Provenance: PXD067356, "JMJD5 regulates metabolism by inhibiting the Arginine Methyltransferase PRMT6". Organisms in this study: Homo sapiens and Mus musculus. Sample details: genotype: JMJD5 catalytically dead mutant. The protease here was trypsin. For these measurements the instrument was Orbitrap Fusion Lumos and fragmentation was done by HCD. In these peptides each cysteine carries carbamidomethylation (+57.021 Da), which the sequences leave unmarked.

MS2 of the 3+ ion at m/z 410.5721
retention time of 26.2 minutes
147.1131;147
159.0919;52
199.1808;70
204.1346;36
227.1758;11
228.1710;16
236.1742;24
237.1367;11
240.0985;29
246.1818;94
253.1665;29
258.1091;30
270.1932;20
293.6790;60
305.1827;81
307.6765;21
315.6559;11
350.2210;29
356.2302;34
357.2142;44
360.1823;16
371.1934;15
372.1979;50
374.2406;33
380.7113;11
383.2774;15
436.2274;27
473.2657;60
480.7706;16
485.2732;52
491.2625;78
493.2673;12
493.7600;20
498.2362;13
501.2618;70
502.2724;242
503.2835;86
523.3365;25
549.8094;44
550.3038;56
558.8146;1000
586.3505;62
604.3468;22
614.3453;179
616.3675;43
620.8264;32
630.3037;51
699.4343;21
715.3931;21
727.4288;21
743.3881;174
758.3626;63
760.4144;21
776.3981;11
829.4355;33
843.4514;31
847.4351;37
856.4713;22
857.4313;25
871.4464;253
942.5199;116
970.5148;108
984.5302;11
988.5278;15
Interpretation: ILRACIEQVK (more likely than not, 75%); else LLRACIEQVK (less likely, 25%)
Leucine and isoleucine cannot be told apart here.
Measured neutral mass: 1228.694 Da
Peak annotations (best match): y1 147.1131; a2 199.1808; b2 227.1758; y2-H2O 228.1710; int(EQ-H2O) 240.0985; y2 246.1818; int(EQ) 258.1091; int(LR) 270.1932; b5++ 307.6765; y3-H2O 356.2302; y3-NH3 357.2142; int(IEQ) 371.1934; y3 374.2406; b3 383.2774; y4-H2O 485.2732; y8-H2O++ 493.2673; y8-NH3++ 493.7600; int(LRAC) 501.2618; y8++ 502.2724; y4 503.2835; y9-H2O++ 549.8094; y9-NH3++ 550.3038; y9++ 558.8146; a5 586.3505; b5 614.3453; y5 616.3675; a6 699.4343; b6 727.4288; y6 776.3981; y7 847.4351; b7 856.4713; b8 984.5302